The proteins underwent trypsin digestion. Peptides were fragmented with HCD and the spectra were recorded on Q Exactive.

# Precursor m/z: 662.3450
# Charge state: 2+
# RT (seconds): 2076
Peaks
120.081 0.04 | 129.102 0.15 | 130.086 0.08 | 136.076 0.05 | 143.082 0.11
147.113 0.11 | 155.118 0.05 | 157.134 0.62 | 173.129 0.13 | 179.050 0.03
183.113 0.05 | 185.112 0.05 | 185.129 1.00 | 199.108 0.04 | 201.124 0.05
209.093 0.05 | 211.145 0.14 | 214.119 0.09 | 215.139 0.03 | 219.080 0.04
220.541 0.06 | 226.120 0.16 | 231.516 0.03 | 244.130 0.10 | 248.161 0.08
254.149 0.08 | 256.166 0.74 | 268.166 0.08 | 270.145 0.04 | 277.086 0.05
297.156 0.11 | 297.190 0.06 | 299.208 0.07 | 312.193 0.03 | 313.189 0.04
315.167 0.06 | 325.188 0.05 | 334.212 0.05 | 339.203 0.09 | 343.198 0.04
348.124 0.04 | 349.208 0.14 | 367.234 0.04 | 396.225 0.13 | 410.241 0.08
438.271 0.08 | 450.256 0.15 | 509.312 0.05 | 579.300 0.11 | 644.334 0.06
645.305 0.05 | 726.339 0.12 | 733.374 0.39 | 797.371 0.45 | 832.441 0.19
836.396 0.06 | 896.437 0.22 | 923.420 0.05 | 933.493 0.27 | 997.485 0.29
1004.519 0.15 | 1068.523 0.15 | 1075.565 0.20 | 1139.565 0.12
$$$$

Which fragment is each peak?
- b2, 185.129
- b3, 256.166
- a2, 157.134
- y7, 797.371
- y7-CH4SO, 733.374
- y9, 997.485
- y9-CH4SO, 933.493
- y8, 896.437
- y11-CH4SO, 1075.565
- y8-CH4SO, 832.441
- internal-AAT-H2O, 226.120
- y10, 1068.523
- y1-H2O, 129.102
- y4, 450.256
- y3, 349.208
- internal-TV-CO, 173.129
- y6, 726.339
- y11, 1139.565
- y5, 579.300
- internal-AA, 143.082
- y1, 147.113
- internal-AAT, 244.130
- internal-AAA, 214.119
- y1-NH3, 130.086
- b5-H2O, 410.241
- y2, 248.161
- internal-AAAT, 315.167
- internal-M(ox)E, 277.086
- b6-H2O, 509.312
- internal-TV-H2O, 183.113
- internal-TV, 201.124
- internal-AATV, 343.198
- internal-AM(ox), 219.080
- internal-AM(ox)E, 348.124

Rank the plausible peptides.
LAAATVAM(ox)ETTTK, 0.99

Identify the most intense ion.
Ion b2 is the peak at m/z 185.129: the first 2 residues (LA), charge 1+.